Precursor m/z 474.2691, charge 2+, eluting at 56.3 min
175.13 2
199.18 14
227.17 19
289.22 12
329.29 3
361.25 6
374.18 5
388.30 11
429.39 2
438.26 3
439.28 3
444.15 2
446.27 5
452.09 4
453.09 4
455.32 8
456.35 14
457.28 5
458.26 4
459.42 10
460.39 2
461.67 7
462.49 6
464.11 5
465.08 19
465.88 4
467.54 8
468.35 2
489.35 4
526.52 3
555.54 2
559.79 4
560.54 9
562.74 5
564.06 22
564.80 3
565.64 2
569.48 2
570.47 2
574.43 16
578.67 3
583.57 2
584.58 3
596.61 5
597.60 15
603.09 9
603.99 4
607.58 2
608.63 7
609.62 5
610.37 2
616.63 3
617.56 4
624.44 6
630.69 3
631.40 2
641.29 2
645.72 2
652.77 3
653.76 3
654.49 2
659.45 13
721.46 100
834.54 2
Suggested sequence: LLFDAVGGR (confident, 99%)
Molecular formula: C43H70N12O12 | Monoisotopic mass: 946.5236 Da | Explained intensity: 44% | Protein match: Cardiolipin synthase (cls1, Q180Q2) | Residues: 183-191 | Precursor neutral mass: 946.524 Da | Residues whose order the peaks leave open: none
Ions assigned: 175.13 y1, 289.22 y3, 388.30 y4, 459.42 y5, 574.43 y6, 721.46 y7, 834.54 y8, 227.17 b2, 489.35 b4, 659.45 b6, 199.18 a2, 460.39 y5 isotope

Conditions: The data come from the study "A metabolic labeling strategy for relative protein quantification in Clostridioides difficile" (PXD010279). This one is from Clostridioides difficile 630. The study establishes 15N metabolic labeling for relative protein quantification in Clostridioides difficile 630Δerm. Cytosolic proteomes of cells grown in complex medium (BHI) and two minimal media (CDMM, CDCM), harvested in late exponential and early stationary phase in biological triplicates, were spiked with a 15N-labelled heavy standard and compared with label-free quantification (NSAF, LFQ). The sample: strain: 630Δerm; material: cells; extract: cytosolic protein fraction; medium: brain heart infusion (BHI) complex medium; time: late exponential phase; internal standard: 15N-labelled cells grown on 15N-CDCM. Cleaved with trypsin. Instrument used: LTQ Orbitrap Velos. Fragmentation used: CID. The fragment scans are low resolution (about ±0.5 m/z).